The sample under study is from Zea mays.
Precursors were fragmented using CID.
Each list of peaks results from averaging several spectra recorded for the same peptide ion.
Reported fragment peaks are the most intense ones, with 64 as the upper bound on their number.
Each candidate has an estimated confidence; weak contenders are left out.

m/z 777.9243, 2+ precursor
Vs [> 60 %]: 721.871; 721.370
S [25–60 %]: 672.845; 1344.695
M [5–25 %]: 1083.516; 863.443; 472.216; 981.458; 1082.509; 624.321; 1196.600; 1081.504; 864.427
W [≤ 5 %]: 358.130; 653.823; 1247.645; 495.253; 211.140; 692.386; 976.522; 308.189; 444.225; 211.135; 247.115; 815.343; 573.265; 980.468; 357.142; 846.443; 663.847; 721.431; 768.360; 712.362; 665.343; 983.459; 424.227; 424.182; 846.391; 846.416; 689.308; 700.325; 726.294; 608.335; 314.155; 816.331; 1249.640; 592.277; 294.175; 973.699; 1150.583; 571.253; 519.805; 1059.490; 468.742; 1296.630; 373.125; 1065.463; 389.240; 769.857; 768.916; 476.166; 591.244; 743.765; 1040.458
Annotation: 389.24 [y3]; 665.34 [y5]; 863.44 [y7]; 976.52 [y8]; 1150.58 [y10]; 1247.65 [y11]; 624.32 [y11^2]; 1344.70 [y12]; 672.85 [y12^2]; 721.37 [y13^2]; 211.14 [b2]; 308.19 [b3]; 692.39 [b7]; 846.42 [y7-NH3]; 663.85 [y12-H2O^2]; 712.36 [y13-H2O^2]; 768.92 [precursor-H2O^2]; 721.87 [y13^2 iso1]
First choice: IPPPSSLPTFEEIK
Posterior probability: 99%
Other candidates: nothing close
Calculated monoisotopic mass: 1553.8341 Da
Explained intensity: 66%
Bonds covered: 8 of 13